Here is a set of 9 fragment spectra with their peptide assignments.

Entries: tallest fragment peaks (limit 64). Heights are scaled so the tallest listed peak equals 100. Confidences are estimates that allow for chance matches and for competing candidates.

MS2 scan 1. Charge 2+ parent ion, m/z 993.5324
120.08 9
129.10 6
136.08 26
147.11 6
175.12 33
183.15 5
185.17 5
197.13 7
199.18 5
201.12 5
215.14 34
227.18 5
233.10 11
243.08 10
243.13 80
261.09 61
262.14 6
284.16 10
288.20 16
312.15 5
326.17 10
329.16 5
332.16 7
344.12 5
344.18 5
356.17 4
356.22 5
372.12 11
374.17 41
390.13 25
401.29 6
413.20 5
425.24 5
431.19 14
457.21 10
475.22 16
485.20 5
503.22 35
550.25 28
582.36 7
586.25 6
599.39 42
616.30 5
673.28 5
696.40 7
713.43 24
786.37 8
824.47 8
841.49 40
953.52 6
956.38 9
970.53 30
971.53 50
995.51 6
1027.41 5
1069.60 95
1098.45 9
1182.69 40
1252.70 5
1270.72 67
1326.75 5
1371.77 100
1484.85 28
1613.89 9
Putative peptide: IEMEITSLVEQNPTLLR (prob. 99%)
PTMs: none
Monoisotopic mass: 1985.0503 Da
Error: -0.0 ppm
Explained intensity: 60%
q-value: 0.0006
Residues the ladder does not order: I1-E2, T6-S7, P13-T14
Ion assignments: 1069.60 y_9; 243.13 b_2; 261.09 internal EM; 599.39 y_5; 374.17 b_3; 841.49 y_7; 1182.69 y_10; 503.22 b_4; 215.14 a_2; 175.12 y_1; 970.53 y_8; 390.13 internal EME; 713.43 y_6; 475.22 a_4; 288.20 y_2; 233.10 internal EM-28; 372.12 internal EME-18; 243.08 internal EM-18; 326.17 internal EIT-18; 824.47 y_7-17; 786.37 b_7-18; 582.36 y_5-17; 696.40 y_6-17; 401.29 y_3; 616.30 b_5; 199.18 internal LL-28; 344.18 internal EIT; 227.18 internal LL; 201.12 internal SL; 356.17 b_3-18

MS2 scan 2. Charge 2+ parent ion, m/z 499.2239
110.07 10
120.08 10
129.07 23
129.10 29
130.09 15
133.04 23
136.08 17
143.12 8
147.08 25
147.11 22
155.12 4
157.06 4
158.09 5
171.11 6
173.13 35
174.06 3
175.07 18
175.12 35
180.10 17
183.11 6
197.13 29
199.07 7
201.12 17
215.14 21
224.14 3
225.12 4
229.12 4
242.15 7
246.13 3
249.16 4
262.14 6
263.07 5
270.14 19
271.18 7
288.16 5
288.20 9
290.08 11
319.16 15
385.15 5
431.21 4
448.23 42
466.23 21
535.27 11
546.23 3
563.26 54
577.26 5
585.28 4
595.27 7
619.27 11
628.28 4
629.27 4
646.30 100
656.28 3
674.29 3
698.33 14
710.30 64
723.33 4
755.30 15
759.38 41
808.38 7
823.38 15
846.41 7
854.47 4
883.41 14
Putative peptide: SSIM(ox)DC(cam)LR (prob. 99%)
PTMs: oxidation on M4 and carbamidomethylation on C6
Monoisotopic mass: 996.4369 Da
Error: -3.6 ppm
Explained intensity: 50%
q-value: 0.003
Residues the ladder does not order: none
Ion assignments: 646.30 y_5-64; 710.30 y_5; 563.26 y_4; 448.23 y_3; 759.38 y_6-64; 175.12 y_1; 147.08 a_2; 133.04 Imm-C(cam); 270.14 b_3-18; 175.07 b_2; 823.38 y_6; 288.20 y_2; 846.41 y_7-64; 271.18 y_2-17; 158.09 y_1-17; 288.16 b_3; 431.21 y_3-17; 157.06 b_2-18; 546.23 y_4-17

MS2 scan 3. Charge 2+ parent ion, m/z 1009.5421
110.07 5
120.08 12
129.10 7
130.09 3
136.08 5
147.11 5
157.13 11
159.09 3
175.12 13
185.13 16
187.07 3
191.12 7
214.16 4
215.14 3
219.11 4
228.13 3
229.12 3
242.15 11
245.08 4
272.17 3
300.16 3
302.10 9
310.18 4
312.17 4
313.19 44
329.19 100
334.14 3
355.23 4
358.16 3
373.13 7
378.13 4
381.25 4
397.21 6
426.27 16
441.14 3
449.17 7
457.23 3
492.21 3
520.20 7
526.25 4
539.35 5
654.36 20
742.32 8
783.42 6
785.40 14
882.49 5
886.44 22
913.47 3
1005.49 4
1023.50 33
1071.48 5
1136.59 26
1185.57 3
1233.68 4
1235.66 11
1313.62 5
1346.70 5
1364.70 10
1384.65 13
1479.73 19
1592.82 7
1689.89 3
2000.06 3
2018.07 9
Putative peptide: ALQLLDEVLHTMPIDGPR (prob. 99%)
PTMs: none
Monoisotopic mass: 2017.0666 Da
Error: +1.5 ppm
Explained intensity: 71%
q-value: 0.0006
Residues the ladder does not order: A1-L2, D6-E7, P13-D15
Ion assignments: 329.19 y_3; 313.19 b_3; 1023.50 y_9; 1136.59 y_10; 886.44 y_8; 654.36 y_6; 1479.73 y_13; 185.13 b_2; 426.27 b_4; 785.40 y_7; 175.12 y_1; 1235.66 y_11; 157.13 a_2; 242.15 internal LQ; 2018.07 p; 1592.82 y_14; 783.42 b_7; 110.07 Imm-H; 882.49 b_8; 539.35 b_5; 355.23 internal LQL; 245.08 internal DE; 1005.49 y_9-18; 1233.68 b_11; 312.17 y_3-17; 214.16 internal LQ-28; 229.12 internal LD; 358.16 internal LDE; 1689.89 b_15; 272.17 y_2; 457.23 internal LDEV

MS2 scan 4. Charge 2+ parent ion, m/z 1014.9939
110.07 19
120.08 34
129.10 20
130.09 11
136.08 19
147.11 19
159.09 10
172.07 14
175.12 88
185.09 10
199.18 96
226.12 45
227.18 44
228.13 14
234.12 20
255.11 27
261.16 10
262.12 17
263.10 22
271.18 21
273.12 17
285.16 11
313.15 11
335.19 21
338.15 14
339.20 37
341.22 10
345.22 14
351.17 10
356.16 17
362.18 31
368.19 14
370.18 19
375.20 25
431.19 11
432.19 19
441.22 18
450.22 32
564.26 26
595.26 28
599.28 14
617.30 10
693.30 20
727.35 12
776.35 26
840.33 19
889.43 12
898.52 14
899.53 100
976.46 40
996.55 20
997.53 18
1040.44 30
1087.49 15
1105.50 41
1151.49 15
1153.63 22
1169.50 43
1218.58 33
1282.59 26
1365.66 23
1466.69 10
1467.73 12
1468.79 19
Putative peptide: LINGTTFIESLM(ox)ENDSTK (prob. 99%)
PTMs: oxidation on M12
Monoisotopic mass: 2027.9721 Da
Error: +0.5 ppm
Explained intensity: 46%
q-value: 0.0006
Residues the ladder does not order: G4-F7, S10-L11, S16-T17
Ion assignments: 199.18 a_2; 227.18 b_2; 1169.50 y_10; 1105.50 y_10-64; 976.46 y_9-64; 120.08 Imm-F; 1218.58 y_11-64; 450.22 y_4; 1040.44 y_9; 255.11 internal NGT-18; 1282.59 y_11; 776.35 y_7-64; 564.26 y_5; 1365.66 y_12-64; 335.19 y_3; 129.10 y_1-18; 693.30 y_6; 147.11 y_1; 840.33 y_7; 273.12 internal NGT; 1151.49 y_10-18; 889.43 y_8-64; 285.16 internal ING; 130.09 y_1-17; 341.22 b_3; 1466.69 y_13-64

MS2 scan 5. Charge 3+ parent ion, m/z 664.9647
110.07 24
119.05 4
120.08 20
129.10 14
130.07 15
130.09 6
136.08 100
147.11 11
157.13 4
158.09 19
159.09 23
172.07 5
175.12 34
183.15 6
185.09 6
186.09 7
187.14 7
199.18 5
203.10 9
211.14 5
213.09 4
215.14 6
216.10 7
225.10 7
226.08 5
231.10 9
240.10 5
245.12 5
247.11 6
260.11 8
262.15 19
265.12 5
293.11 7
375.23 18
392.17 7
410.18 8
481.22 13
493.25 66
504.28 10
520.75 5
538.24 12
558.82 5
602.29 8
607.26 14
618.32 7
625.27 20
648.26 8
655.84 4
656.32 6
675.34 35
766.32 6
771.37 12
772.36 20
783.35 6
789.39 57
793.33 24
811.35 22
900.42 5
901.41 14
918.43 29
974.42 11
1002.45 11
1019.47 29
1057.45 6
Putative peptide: NASHAGSWYTENGNELSR (prob. 99%)
PTMs: none
Monoisotopic mass: 1991.8722 Da
Error: +0.0 ppm
Explained intensity: 73%
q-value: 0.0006
Residues the ladder does not order: N1-A2, S3-H4
Ion assignments: 136.08 Imm-Y; 789.39 y_7; 675.34 y_6; 175.12 y_1; 1019.47 y_9; 918.43 y_8; 110.07 Imm-H; 793.33 b_8-18; 159.09 Imm-W; 811.35 b_8; 625.27 b_7; 772.36 y_7-17; 262.15 y_2; 158.09 a_2; 375.23 y_3; 607.26 b_7-18; 901.41 y_8-17; 481.22 b_5; 538.24 b_6; 771.37 y_7-18; 1002.45 y_9-17; 974.42 b_9; 504.28 y_4; 203.10 internal TE-28; 231.10 internal TE; 410.18 b_4; 225.10 internal SH; 618.32 y_5; 186.09 b_2; 216.10 internal AGS; 783.35 y_14-18^2; 247.11 internal YT-18; 1057.45 b_10-18; 265.12 internal YT; 172.07 internal NG; 900.42 y_8-18; 245.12 a_3; 213.09 internal TE-18

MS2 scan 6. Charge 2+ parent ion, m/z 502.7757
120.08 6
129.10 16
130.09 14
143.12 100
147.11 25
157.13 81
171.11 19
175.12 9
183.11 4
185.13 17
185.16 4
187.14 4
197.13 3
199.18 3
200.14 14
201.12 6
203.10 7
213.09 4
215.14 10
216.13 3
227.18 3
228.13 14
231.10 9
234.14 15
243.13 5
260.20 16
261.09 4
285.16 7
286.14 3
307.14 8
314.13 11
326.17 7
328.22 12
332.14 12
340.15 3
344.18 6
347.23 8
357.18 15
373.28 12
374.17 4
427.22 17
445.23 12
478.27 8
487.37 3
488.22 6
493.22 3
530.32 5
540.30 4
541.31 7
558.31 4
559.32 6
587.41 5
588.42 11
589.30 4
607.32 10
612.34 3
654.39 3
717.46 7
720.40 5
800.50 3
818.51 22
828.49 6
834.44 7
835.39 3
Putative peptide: GINIEMLSK (prob. 99%)
PTMs: none
Monoisotopic mass: 1003.5372 Da
Error: -0.4 ppm
Explained intensity: 39%
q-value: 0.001
Taxon: Spodoptera frugiperda
Residues the ladder does not order: G1-I2
Ion assignments: 143.12 a_2; 147.11 y_1; 171.11 b_2; 129.10 y_1-18; 357.18 internal NIE; 234.14 y_2; 130.09 y_1-17; 607.32 y_5; 347.23 y_3; 478.27 y_4; 834.44 y_7; 285.16 b_3; 488.22 internal NIEM; 720.40 y_6; 589.30 y_5-18; 374.17 internal IEM; 216.13 y_2-18

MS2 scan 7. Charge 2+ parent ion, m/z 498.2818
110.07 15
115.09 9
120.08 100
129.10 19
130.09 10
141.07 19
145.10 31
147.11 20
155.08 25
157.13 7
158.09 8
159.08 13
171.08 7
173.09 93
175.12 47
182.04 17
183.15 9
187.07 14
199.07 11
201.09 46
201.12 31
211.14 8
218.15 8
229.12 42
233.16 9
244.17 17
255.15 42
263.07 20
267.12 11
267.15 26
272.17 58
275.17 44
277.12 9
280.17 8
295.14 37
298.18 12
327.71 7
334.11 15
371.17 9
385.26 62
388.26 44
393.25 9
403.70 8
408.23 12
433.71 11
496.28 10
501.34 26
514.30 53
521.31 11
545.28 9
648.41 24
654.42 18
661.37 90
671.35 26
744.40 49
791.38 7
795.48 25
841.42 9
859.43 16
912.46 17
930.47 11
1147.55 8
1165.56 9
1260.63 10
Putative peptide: AEFFIIGAK (prob. 99%)
PTMs: none
Monoisotopic mass: 994.5488 Da
Error: +0.3 ppm
Explained intensity: 34%
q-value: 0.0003
Residues the ladder does not order: A1-E2
Ion assignments: 120.08 Imm-F; 173.09 a_2; 201.09 b_2; 275.17 y_3; 388.26 y_4; 201.12 y_2-17; 501.34 y_5; 795.48 y_7; 648.41 y_6; 147.11 y_1; 129.10 y_1-18; 408.23 internal FFI; 521.31 internal FFII; 130.09 y_1-17; 218.15 y_2

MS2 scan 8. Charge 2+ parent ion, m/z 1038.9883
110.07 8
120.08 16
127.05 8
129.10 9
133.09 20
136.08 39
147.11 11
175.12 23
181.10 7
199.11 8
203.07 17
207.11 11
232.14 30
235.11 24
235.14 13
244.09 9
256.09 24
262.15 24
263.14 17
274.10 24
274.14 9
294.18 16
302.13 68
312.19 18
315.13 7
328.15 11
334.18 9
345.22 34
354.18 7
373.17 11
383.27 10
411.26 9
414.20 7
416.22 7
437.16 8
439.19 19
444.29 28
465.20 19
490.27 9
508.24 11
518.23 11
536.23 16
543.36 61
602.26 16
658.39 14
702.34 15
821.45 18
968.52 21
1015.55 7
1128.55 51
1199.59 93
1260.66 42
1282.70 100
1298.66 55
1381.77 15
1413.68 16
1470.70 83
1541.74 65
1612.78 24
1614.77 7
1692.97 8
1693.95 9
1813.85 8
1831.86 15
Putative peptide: SDVYAAGDVAC(cam)FYDVVLGR (prob. 99%)
PTMs: carbamidomethylation on C11
Monoisotopic mass: 2075.9622 Da
Error: -0.1 ppm
Explained intensity: 64%
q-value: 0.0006
Residues the ladder does not order: S1-D2
Ion assignments: 1199.59 y_10; 1470.70 y_13; 302.13 b_3; 1541.74 y_14; 543.36 y_5; 1298.66 y_11; 1128.55 y_9; 136.08 Imm-Y; 345.22 y_3; 232.14 y_2; 444.29 y_4; 235.11 internal YA; 1612.78 y_15; 175.12 y_1; 968.52 y_8; 465.20 b_4; 821.45 y_7; 263.14 internal VY; 203.07 b_2; 1413.68 y_12; 120.08 Imm-F; 536.23 b_5; 658.39 y_6; 235.14 internal VY-28; 518.23 b_5-18; 508.24 a_5; 207.11 internal YA-28; 334.18 internal VYA; 274.14 a_3; 244.09 internal AGD; 315.13 internal AAGD

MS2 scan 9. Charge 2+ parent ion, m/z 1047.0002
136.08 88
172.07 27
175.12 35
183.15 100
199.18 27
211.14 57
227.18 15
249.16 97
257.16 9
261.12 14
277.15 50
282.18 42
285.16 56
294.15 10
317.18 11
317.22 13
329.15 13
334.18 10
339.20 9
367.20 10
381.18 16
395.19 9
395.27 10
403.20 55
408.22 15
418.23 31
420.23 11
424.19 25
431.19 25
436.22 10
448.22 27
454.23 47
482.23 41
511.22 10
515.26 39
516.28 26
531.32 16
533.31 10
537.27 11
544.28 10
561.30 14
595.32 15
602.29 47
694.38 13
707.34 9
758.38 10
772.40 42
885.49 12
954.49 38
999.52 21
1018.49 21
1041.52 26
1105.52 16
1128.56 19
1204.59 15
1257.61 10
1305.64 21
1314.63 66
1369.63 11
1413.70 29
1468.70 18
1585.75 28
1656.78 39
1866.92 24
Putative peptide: YIGNLYTYSPYYITSM(ox)K (prob. 99%)
PTMs: oxidation on M16
Monoisotopic mass: 2091.9863 Da
Error: -0.2 ppm
Explained intensity: 45%
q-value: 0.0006
Residues the ladder does not order: Y1-I2, T7-Y8, P10-Y11, M16-K17
Ion assignments: 249.16 a_2; 136.08 Imm-Y; 285.16 internal IGN; 277.15 b_2; 482.23 y_4; 954.49 y_8-64; 418.23 y_4-64; 448.22 b_4; 1041.52 y_9-64; 431.19 b_4-17; 424.19 internal PYY; 1018.49 y_8; 1305.64 y_11-64; 1468.70 y_12-64; 381.18 y_3; 1105.52 y_9; 531.32 y_5-64; 1204.59 y_10-64; 595.32 y_5; 561.30 b_5; 420.23 a_4; 317.18 y_3-64; 537.27 internal PYYI; 1369.63 y_11; 758.38 y_6; 544.28 b_5-17; 511.22 internal YSPY; 294.15 y_2; 334.18 b_3; 533.31 a_5; 707.34 b_6-17

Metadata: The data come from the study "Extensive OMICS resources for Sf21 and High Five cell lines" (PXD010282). Organisms in this study: Spodoptera frugiperda and Trichoplusia ni. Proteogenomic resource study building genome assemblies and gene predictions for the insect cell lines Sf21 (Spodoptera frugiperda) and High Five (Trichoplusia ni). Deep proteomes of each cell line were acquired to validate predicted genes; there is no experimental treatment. Protein digestion was performed with trypsin. Where isotope peaks gave a fragment's charge, it was converted to its singly charged m/z.